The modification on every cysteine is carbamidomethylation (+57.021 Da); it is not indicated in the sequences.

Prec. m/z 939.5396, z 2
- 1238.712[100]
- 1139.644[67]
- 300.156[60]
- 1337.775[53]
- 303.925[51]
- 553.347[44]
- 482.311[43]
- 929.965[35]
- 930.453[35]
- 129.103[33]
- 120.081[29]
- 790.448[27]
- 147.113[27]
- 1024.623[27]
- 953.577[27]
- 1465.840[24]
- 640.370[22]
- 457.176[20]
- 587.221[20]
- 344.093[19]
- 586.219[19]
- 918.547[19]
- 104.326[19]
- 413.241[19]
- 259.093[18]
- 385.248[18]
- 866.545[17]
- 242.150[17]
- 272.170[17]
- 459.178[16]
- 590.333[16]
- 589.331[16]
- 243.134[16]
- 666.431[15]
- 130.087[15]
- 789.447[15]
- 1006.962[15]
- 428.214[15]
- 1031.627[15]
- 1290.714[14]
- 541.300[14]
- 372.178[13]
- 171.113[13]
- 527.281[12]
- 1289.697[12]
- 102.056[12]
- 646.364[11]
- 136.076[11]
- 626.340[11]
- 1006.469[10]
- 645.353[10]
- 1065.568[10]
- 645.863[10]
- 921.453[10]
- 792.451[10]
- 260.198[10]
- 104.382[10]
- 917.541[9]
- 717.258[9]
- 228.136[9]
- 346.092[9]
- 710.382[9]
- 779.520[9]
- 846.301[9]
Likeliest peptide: LGEIQVVDASSLLAPLPR
Assignment confidence: 0.99
Other possibilities: none in contention
Theoretical neutral mass: 1877.0622 Da
Bond coverage: 14 of 17
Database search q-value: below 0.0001
Protein: Cytosolic endo-beta-N-acetylglucosaminidase (Engase, Q8BX80)
Residues: 592-609
Neutral mass: 1877.065 Da
Fragment matches:
m/z 102.056: imm(E)
m/z 171.113: b2
m/z 228.136: int. QV
m/z 242.150: int. IQ
m/z 243.134: int. EI
m/z 272.170: y2
m/z 300.156: b3
m/z 385.248: a4
m/z 413.241: b4
m/z 428.214: int. GEIQ
m/z 482.311: y4
m/z 541.300: b5
m/z 553.347: y5
m/z 640.370: b6
m/z 666.431: y6
m/z 779.520: y7
m/z 866.545: y8
m/z 953.577: y9
m/z 1024.623: y10
m/z 1139.644: y11
m/z 1238.712: y12
m/z 1337.775: y13
m/z 1465.840: y14

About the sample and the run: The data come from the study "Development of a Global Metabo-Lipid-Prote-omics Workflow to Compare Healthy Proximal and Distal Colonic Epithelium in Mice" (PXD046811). Sample organism: Mus musculus. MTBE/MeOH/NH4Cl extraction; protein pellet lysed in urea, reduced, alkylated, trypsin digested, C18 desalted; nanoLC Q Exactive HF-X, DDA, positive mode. The sample: genotype: wild type; health: healthy. Digest: trypsin. Fragment spectra were generated by HCD and measured on Q Exactive HF-X.